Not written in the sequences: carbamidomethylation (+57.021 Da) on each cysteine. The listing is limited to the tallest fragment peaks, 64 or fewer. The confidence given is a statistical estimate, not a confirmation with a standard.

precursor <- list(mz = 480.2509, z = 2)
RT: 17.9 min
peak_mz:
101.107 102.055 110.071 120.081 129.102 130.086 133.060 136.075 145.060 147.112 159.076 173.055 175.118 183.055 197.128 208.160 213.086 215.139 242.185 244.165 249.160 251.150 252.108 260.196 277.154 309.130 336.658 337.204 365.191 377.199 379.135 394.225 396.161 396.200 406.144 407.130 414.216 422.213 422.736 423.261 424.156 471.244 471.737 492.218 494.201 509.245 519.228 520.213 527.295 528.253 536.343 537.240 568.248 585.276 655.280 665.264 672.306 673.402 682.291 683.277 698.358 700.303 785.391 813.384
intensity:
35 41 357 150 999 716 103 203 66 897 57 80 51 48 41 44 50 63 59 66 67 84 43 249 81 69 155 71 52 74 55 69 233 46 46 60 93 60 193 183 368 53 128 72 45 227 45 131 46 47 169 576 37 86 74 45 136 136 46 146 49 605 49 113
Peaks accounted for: 147.112: y1; 260.196: y2; 423.261: y3; 536.343: y4; 673.402: y5; 337.204: y5++; 394.225: y6++; 422.736: y7++; 173.055: b2; 424.156: b4; 537.240: b5; 700.303: b6; 813.384: b7; 129.102: y1-H2O; 130.086: y1-NH3; 242.185: y2-H2O; 406.144: b4-H2O; 407.130: b4-NH3; 519.228: b5-H2O; 520.213: b5-NH3; 682.291: b6-H2O; 683.277: b6-NH3; 145.060: a2; 396.161: a4; 509.245: a5; 672.306: a6; 785.391: a7; 471.244: p-H2O++; 471.737: p-NH3++; 249.160: internal LY-CO; 251.150: internal HL; 252.108: internal NH; 277.154: internal LY; 309.130: internal GNH; 365.191: internal NHL; 414.216: internal HLY; 422.213: internal GNHL; 527.295: internal HLYL; 528.253: internal NHLY; 101.107: imm(K); 110.071: imm(H); 136.075: imm(Y)
Sequence: DGNHLYLK (confidence 99%)
Mods: none
Formula: C43H66N12O13
Precursor error: +0.0 ppm
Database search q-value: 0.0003
From protein: Titin (TTN, Q8WZ42)
Observed mass: 958.487 Da
Order not fixed by the main ion series: none

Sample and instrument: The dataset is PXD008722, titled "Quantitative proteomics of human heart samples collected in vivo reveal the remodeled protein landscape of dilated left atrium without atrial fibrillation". Organism(s): Homo sapiens. Sample details: material: right atrium biopsy; clinical group: mitral valve regurgitation; fraction: 12. Digestion protease: trypsin. Measured on Q Exactive (HCD).